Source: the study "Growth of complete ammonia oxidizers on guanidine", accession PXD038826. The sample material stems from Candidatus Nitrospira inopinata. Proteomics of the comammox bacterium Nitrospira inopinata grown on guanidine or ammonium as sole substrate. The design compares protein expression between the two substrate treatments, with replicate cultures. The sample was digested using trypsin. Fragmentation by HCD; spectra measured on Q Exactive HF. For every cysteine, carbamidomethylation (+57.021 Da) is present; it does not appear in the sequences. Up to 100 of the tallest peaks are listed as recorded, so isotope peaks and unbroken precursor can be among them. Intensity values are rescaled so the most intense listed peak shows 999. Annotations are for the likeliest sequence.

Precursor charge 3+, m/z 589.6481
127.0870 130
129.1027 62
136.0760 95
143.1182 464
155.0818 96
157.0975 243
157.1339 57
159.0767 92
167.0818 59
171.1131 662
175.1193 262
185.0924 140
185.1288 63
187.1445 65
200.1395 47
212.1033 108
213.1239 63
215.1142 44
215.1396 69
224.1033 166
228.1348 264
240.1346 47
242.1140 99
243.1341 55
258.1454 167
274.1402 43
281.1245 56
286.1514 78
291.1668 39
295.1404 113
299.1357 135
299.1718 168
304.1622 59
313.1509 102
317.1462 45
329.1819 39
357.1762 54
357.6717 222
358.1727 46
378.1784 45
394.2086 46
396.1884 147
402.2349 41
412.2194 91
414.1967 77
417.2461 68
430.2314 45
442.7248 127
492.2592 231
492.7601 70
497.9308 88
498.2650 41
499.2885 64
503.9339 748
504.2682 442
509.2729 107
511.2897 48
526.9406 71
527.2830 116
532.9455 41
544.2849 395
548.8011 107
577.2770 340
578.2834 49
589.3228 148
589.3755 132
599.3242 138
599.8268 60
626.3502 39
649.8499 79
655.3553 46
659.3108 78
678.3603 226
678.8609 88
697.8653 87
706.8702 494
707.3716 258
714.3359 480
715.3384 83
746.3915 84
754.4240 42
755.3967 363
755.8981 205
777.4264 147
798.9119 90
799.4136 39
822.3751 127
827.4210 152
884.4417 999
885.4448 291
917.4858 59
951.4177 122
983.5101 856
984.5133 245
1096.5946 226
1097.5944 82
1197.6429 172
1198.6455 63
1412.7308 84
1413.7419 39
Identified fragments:
175.1193 y1 +R
304.1622 y2 +E
417.2461 y3 +L
577.2770 y4 +C
714.3359 y5 +H
357.6717 y5 2+
827.4210 y6 +L
884.4417 y7 +G
442.7248 y7 2+
983.5101 y8 +V
492.2592 y8 2+
1096.5946 y9 +I
548.8011 y9 2+
1197.6429 y10 +T
599.3242 y10 2+
649.8499 y11 2+ +T
678.3603 y12 2+ +G
1412.7308 y13 +G
706.8702 y13 2+
755.3967 y14 2+ +P
503.9339 y14 3+
798.9119 y15 2+ +S
532.9455 y15 3+
171.1131 b2 +VA
258.1454 b3 +S
412.2194 b5 +PG
286.1514 y2-H2O
697.8653 y13-H2O 2+
746.3915 y14-H2O 2+
240.1346 b3-H2O
394.2086 b5-H2O
143.1182 a2
127.0870 int. PG-CO
129.1027 int. VG-CO
155.0818 int. PG
157.0975 int. VG
159.0767 int. AS
167.0818 int. SP-H2O
185.0924 int. SP
187.1445 int. TI-CO
212.1033 int. PGG
215.1396 int. TI
224.1033 int. SPG-H2O
242.1140 int. SPG
243.1341 int. LE
299.1357 int. SPGG
313.1509 int. ASPG
317.1462 int. GGTT
414.1967 int. PGGTT
527.2830 int. PGGTTI
358.1727 y5 2+ iso1
492.7601 y8 2+ iso1
504.2682 y14 3+ iso1
578.2834 y4 iso1
599.8268 y10 2+ iso1
678.8609 y12 2+ iso1
707.3716 y13 2+ iso1
715.3384 y5 iso1
755.8981 y14 2+ iso1
799.4136 y15 2+ iso1
885.4448 y7 iso1
984.5133 y8 iso1
1097.5944 y9 iso1
1198.6455 y10 iso1
1413.7419 y13 iso1
Putative peptide: VASPGGTTIVGLHCLER
Confidence in the match: confident
Could also be: -
Mods: only the fixed ones
Monoisotopic mass: 1765.9145 Da
Mass error: +4.5 ppm
Bonds covered: 15 of 16
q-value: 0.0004
From protein: Pyrroline-5-carboxylate reductase (proC, A0A0S4KNC4)
Location: 233-249
Taxon: Candidatus Nitrospira
Precursor neutral mass: 1765.922 Da
Residues the ladder does not order: V1-A2